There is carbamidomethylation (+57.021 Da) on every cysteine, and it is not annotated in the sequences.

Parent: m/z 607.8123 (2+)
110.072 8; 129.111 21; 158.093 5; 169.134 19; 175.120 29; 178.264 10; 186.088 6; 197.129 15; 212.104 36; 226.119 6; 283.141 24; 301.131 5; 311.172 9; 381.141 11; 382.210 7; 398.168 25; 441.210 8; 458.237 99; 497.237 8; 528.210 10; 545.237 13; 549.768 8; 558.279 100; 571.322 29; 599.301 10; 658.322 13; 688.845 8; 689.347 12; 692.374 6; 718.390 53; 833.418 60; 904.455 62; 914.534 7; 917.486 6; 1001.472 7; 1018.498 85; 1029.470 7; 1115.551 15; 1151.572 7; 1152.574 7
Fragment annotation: [(175.120, "y1"), (458.237, "y4"), (571.322, "y5"), (718.390, "y6"), (833.418, "y7"), (904.455, "y8"), (1018.498, "y9"), (1115.551, "y10"), (558.279, "y10 2+"), (197.129, "b2"), (311.172, "b3"), (382.210, "b4"), (497.237, "b5"), (158.093, "y1-NH3"), (441.210, "y4-NH3"), (1001.472, "y9-NH3"), (549.768, "y10-NH3 2+"), (169.134, "a2"), (599.301, "p-NH3 2+"), (186.088, "internal NA"), (212.104, "internal PN"), (283.141, "internal PNA"), (398.168, "internal PNAD"), (545.237, "internal PNADF"), (658.322, "internal PNADFI")]
Shortlist:
1. VPNADFIPADR (high, 99%)
Modifications: none | Elemental formula: C54H83N15O17 | Mass error: +0.7 ppm | Bond coverage: 8 of 10 | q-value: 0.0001 | Observed mass: 1213.610 Da | Order not shown by the fragments: P8-D10

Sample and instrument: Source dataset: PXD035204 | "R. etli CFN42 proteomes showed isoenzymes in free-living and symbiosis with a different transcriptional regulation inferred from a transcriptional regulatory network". Sample: Rhizobium etli CFN 42. The sample: strain: CFN42; material: free-living cells; setting: free-living culture; time: 6 h growth; medium: minimal medium with ammonium chloride and succinate. The digesting enzyme was trypsin. Peptides were fragmented with HCD and the spectra were recorded on LTQ.